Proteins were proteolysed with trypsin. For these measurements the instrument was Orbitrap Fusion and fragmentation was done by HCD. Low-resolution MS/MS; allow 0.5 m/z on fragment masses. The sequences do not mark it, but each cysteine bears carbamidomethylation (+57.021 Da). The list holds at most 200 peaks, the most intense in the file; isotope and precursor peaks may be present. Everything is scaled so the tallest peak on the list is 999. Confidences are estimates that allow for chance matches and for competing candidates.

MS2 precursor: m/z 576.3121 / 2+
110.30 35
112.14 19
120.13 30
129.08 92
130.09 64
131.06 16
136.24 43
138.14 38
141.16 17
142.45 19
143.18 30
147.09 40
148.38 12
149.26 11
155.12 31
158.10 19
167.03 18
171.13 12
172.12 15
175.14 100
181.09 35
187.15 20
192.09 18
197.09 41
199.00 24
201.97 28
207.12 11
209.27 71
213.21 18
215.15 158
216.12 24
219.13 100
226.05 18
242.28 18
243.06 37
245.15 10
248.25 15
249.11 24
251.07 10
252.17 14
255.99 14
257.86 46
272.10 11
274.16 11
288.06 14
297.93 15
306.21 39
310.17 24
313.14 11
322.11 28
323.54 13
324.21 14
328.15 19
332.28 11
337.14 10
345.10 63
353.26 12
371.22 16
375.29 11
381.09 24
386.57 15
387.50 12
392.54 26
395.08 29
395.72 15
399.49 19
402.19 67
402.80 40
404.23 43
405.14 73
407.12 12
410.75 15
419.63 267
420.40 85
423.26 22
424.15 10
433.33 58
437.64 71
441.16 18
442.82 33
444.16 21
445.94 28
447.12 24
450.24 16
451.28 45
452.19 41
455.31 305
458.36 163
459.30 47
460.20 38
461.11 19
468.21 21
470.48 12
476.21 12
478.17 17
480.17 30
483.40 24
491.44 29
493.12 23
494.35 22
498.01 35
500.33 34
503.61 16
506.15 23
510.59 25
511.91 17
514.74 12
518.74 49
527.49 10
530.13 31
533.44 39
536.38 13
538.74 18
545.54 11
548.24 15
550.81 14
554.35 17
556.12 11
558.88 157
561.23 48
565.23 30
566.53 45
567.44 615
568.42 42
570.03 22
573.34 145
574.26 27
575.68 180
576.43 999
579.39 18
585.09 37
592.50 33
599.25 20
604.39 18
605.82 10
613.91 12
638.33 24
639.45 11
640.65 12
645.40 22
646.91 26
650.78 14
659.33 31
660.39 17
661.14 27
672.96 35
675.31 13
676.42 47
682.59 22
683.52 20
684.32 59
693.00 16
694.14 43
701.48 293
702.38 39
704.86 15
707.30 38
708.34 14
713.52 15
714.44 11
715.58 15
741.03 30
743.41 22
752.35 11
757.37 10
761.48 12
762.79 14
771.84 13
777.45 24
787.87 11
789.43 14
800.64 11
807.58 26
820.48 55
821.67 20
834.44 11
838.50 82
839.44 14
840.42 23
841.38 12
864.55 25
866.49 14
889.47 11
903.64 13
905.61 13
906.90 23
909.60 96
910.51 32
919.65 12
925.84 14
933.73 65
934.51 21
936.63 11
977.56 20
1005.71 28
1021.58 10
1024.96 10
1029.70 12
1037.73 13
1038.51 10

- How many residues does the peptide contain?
  10 residues long.

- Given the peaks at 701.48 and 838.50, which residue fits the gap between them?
  The two peaks differ by 137.02; this matches histidine (H), residue mass 137.06.

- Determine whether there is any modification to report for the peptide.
  No, none to report.

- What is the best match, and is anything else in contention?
  EIAHQDIGLR
How sure: high

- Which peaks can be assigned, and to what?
  175.14 = y1 | 458.36 = y4 | 573.34 = y5 | 701.48 = y6 | 838.50 = y7 | 419.63 = y7²⁺ | 909.60 = y8 | 455.31 = y8²⁺ | 451.28 = b4 | 579.39 = b5 | 864.55 = b8 | 977.56 = b9 | 684.32 = y6-NH3 | 820.48 = y7-H2O | 433.33 = b4-H2O | 789.43 = b7-H2O | 215.15 = a2 | 423.26 = a4 | 567.44 = parent-H2O²⁺ | 459.30 = y4 M+1 | 574.26 = y5 M+1 | 702.38 = y6 M+1 | 821.67 = y7-H2O M+1 | 839.44 = y7 M+1 | 910.51 = y8 M+1

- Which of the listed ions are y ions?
  y1, y4, y5, y6, y7 and y8.

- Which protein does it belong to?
  Translation initiation factor IF-3 (infC, B7KV98), residues 131 to 140.

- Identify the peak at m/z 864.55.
  The annotation at m/z 864.55 is b8, which stands for the first 8 residues (EIAHQDIG), charge 1+.